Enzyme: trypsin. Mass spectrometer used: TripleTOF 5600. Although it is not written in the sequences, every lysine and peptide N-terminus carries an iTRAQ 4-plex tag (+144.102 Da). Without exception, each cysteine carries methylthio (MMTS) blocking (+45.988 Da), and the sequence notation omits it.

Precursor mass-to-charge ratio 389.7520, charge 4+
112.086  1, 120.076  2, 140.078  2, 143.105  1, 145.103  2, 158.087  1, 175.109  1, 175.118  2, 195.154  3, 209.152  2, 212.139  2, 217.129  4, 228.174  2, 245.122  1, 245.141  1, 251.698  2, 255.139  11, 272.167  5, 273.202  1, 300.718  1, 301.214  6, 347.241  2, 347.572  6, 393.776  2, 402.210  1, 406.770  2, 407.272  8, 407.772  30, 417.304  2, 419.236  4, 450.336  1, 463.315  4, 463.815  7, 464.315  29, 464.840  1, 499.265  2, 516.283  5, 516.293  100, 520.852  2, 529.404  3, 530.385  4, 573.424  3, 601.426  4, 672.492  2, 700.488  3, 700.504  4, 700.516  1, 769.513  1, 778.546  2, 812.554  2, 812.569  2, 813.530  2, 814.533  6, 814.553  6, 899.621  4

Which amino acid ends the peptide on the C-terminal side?
Arginine [R].

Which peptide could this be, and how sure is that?
1) KLAVNLIPFPR, 99%

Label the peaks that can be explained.
y4+	516.293
b5++	407.772
b6++	464.315
y2-NH3+	255.139
b5+	814.533
b3++	301.214
y2+	272.167
b3+	601.426
b2+	530.385
y3+	419.236
b4+	700.488
a3+	573.424
y1+	175.118
a4+	672.492
b1++	209.152
b1+	417.304
y4-NH3+	499.265
b7++	520.852
y3-NH3+	402.210
R-NH3 immonium	112.086

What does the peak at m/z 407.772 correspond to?
It is b5++ at m/z 407.772: the first 5 residues (KLAVN), charge 2+.

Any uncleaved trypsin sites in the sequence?
Yes, 1: after K1.

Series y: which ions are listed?
y1, y2, y3 and y4.